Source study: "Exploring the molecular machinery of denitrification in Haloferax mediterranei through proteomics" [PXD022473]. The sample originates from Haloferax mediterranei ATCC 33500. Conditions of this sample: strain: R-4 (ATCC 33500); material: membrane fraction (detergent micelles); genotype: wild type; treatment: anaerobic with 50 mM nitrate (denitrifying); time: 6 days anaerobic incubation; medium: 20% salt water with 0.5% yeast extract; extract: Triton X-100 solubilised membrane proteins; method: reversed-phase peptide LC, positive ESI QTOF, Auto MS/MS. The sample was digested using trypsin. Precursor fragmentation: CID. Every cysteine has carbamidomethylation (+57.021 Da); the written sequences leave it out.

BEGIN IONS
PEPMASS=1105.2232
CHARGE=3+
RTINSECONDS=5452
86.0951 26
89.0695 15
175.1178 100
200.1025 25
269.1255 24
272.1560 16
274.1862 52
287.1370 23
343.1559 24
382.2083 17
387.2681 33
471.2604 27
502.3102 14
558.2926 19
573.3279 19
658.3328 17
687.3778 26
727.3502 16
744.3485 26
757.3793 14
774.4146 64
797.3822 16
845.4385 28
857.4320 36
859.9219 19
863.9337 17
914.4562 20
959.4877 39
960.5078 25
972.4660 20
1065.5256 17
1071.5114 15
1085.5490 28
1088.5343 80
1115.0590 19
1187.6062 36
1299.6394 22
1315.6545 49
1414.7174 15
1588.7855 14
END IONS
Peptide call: AQSLASGELDIVDGLGAQSSVQVENASNADLVR
How sure: secure
Mods: none | Molecular formula: C137H229N41O54 | Bonds covered: 23 of 32 | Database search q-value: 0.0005 | Protein: ABC transporter substrate-binding protein (oppA, I3R270) | Protein positions: 273-305 | Taxon: Haloferax mediterranei | Observed mass: 3312.648 Da | Order taken from the database: A1-Q2, L4-A5, G7-E8, G14-Q18, A29-D30
Annotated peaks: imm. L/I = 86.0951 | y(1) = 175.1178 | b(2) = 200.1025 | b(3)-H2O = 269.1255 | y(2) = 274.1862 | b(3) = 287.1370 | b(4)-H2O = 382.2083 | y(3) = 387.2681 | b(5) = 471.2604 | b(6) = 558.2926 | y(5) = 573.3279 | y(12)++ = 658.3328 | y(6) = 687.3778 | b(8) = 744.3485 | y(7)-NH3 = 757.3793 | y(7) = 774.4146 | y(8) = 845.4385 | b(9) = 857.4320 | y(18)-NH3++ = 914.4562 | y(9) = 959.4877 | b(10) = 972.4660 | y(21)++ = 1065.5256 | y(10)-NH3 = 1071.5114 | b(11) = 1085.5490 | y(10) = 1088.5343 | y(22)++ = 1115.0590 | y(11) = 1187.6062 | b(13) = 1299.6394 | y(12) = 1315.6545 | y(13) = 1414.7174 | y(15) = 1588.7855